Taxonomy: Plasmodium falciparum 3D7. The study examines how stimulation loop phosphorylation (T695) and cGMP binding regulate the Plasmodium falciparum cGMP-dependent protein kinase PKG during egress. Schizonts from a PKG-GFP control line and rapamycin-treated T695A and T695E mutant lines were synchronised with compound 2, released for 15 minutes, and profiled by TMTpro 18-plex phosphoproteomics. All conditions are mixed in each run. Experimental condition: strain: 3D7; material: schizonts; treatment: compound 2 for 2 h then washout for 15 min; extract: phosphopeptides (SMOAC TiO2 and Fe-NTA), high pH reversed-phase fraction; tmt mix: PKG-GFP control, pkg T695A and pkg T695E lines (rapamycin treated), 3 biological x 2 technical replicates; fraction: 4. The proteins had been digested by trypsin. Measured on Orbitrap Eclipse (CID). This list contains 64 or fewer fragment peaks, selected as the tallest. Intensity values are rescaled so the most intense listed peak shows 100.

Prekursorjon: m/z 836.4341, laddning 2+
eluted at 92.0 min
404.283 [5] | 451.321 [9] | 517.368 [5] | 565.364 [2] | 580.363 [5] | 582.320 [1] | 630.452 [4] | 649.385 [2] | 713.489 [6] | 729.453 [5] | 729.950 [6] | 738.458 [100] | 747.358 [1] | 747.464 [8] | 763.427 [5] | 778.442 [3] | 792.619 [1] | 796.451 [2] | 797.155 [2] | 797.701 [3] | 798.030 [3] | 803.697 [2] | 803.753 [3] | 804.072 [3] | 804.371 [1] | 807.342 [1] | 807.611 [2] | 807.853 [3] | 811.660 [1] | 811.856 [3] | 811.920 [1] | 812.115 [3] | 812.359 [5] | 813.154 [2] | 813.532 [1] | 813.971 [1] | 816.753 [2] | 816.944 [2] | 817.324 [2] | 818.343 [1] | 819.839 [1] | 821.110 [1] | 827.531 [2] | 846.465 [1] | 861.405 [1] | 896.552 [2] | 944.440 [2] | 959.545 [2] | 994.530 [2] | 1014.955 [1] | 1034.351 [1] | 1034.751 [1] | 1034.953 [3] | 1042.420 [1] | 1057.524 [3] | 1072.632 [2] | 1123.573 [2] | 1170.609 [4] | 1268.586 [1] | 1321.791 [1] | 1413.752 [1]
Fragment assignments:
  404.28 b1
  451.32 y1
  517.37 b2
  580.36 y2
  630.45 b3
  649.39 y3-H3PO4
  713.49 b4-H3PO4
  747.36 y3
  763.43 y4-H3PO4
  827.53 b5-H3PO4
  861.41 y4
  944.44 y5-H3PO4
  994.53 b6-H3PO4
  1042.42 y5
  1057.52 y6-H3PO4
  1123.57 b7-H3PO4
  1170.61 y7-H3PO4
  1268.59 y7
Putative peptide: [+304.2071]-VILT[+79.9663]NS[+79.9663]EK[+304.2071]
How sure: 99%
Could also be: none close
Modified residues: a TMTpro tag on the N-terminus, phosphorylation on T4, phosphorylation on S6 and a TMTpro tag on K8
Elemental formula: C55[13C]14H122N12[15N]4O26P2
Calculated mass: 1670.8543 Da
Precursor error: -0.4 ppm
Intensity explained: 24%
Bonds covered: 7 of 7
Species: Plasmodium falciparum
Precursor neutral mass: 1670.854 Da
Order not fixed by the main ion series: none